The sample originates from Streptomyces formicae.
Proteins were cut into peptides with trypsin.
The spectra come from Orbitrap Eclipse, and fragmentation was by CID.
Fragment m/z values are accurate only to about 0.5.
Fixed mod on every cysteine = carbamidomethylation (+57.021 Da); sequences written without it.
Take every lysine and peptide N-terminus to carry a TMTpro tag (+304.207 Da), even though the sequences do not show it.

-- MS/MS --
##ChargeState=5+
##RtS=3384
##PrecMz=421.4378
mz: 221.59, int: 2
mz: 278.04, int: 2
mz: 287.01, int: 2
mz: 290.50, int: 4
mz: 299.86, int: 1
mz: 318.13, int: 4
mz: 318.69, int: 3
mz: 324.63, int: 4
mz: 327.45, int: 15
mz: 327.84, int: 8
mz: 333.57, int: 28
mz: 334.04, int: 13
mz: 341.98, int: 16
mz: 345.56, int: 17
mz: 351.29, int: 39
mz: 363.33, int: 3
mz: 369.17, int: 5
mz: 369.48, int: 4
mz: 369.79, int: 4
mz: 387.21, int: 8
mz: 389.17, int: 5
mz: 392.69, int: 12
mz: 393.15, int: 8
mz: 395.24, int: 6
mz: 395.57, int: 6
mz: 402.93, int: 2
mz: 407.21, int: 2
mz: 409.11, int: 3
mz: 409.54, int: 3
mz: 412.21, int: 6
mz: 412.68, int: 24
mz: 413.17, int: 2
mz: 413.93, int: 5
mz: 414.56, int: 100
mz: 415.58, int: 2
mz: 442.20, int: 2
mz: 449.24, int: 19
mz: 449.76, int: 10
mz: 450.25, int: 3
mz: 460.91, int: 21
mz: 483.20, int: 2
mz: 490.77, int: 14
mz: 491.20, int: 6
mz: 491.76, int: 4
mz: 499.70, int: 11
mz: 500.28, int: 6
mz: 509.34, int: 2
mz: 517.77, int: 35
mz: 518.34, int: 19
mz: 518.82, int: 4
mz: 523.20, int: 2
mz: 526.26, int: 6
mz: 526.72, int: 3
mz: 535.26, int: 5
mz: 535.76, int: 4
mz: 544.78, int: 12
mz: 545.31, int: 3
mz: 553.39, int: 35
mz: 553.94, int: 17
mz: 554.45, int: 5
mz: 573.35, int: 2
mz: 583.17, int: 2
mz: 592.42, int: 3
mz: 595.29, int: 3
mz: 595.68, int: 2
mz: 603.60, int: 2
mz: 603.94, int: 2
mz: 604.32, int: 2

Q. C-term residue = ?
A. Lysine, i.e. K.

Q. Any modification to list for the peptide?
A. Modifications to report: none.

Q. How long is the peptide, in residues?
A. The peptide has 13 residues.

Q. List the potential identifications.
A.
1. HVDQLTANFQHGK, 98%

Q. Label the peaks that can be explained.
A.
517.77 → y6^2
553.39 → y7^2
460.91 → y5^2
449.24 → b5^2
490.77 → b6-18^2
392.69 → b4^2
499.70 → b6^2